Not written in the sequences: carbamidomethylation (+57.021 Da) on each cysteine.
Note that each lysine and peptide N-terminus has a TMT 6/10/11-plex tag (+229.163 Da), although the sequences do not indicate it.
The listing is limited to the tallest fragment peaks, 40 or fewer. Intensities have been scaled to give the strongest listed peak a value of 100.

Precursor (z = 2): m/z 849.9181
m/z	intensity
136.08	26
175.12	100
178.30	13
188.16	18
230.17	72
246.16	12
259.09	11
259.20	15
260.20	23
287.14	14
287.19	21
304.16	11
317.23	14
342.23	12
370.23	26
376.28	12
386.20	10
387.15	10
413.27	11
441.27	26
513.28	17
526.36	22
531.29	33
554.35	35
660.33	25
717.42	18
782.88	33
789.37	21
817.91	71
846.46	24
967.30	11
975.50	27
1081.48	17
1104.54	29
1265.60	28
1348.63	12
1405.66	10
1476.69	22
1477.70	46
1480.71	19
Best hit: GM(ox)ALYEEEQVER
Match confidence: almost certain, 99%
Matched intensity: 69%
Bonds covered: 8 of 11
Protein match: Rabphilin-3A (Rph3a, P47708)
Species: Mus musculus
Fragment assignments: [(136.08, "Y immonium"), (175.12, "y1"), (230.17, "cleaved tag"), (259.20, "a1"), (287.14, "y2-NH3"), (287.19, "b1"), (304.16, "y2"), (370.23, "b2-CH4SO"), (386.20, "y3-NH3"), (387.15, "int. EEQ"), (441.27, "b3-CH4SO"), (513.28, "y4-H2O"), (531.29, "y4"), (554.35, "b4-CH4SO"), (660.33, "y5"), (717.42, "b5-CH4SO"), (789.37, "y6"), (817.91, "p-CH4SO^2"), (846.46, "b6-CH4SO"), (975.50, "b7-CH4SO"), (1081.48, "y8"), (1104.54, "b8-CH4SO"), (1265.60, "y10")]

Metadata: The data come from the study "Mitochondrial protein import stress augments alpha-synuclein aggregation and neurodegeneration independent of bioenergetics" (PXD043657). organism=Mus musculus. Sample conditions: material: spinal cord, Triton X-100 insoluble fraction; extract: 0.5% Triton X-100 insoluble fraction. The digesting enzyme was trypsin. MS/MS acquired on Orbitrap Fusion Lumos.